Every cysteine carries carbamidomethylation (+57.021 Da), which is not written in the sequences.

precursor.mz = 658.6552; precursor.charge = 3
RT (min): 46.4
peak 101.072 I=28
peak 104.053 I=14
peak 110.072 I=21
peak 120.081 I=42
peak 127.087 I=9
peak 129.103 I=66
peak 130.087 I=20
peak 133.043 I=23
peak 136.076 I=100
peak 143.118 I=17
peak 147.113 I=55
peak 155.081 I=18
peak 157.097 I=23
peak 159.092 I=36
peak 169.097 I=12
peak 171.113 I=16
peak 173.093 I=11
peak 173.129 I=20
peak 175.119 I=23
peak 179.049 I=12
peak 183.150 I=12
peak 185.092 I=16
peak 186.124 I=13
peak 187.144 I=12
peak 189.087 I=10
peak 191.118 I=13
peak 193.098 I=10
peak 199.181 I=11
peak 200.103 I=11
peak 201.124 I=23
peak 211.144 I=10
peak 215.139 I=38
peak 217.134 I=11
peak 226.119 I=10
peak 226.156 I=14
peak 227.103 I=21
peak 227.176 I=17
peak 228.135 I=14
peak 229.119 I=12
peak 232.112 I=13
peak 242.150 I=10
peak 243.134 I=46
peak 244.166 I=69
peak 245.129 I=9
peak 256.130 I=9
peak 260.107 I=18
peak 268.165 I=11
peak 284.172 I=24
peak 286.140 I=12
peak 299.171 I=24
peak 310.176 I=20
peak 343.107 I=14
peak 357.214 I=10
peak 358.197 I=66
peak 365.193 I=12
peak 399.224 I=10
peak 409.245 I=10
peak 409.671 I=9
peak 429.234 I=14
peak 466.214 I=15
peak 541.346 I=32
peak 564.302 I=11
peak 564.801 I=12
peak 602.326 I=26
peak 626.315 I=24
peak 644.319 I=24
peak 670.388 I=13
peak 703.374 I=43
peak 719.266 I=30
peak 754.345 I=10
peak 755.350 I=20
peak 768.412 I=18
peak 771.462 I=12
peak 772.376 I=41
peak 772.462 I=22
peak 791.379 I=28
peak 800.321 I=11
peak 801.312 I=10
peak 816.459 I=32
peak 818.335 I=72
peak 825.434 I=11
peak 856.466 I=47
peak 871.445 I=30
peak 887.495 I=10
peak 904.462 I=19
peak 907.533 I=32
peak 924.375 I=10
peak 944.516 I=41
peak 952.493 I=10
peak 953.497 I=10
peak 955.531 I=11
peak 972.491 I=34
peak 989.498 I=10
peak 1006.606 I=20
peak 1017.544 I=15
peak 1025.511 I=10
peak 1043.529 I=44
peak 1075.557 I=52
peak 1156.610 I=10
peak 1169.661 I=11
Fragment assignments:
- y1, 147.113
- y2, 284.172
- y5, 644.319
- y6, 772.376
- y7, 871.445
- y8, 972.491
- y9, 1043.529
- y10, 1156.610
- b2, 185.092
- b3, 256.130
- b7, 719.266
- b8, 818.335
- y1-H2O, 129.103
- y1-NH3, 130.087
- y6-NH3, 755.350
- y9-H2O, 1025.511
- b8-H2O, 800.321
- b8-NH3, 801.312
- a2, 157.097
- a3, 228.135
- immonium Q, 101.072
- immonium M, 104.053
- immonium H, 110.072
- immonium C(cam), 133.043
What it could be:
#1 SPAM[+15.9949]SDNVLATVQSCIHK [secure, 99%]
Calculated mass: 1972.9346 Da
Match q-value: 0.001
Protein match: Rootletin-like isoform X1 (LOC116290534, A0A6P8HCS5)
Protein positions: 559-576
Order not fixed by the main ion series: S1-P2, M4-N7, S14-I16

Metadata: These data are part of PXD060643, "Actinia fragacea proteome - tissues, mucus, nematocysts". The sample was obtained from Actinia fragacea. Sample conditions: extract: SDT buffer protein extract, trypsin digest. Proteolytic enzyme: trypsin. The instrument was Q Exactive HF, and the fragmentation method was HCD.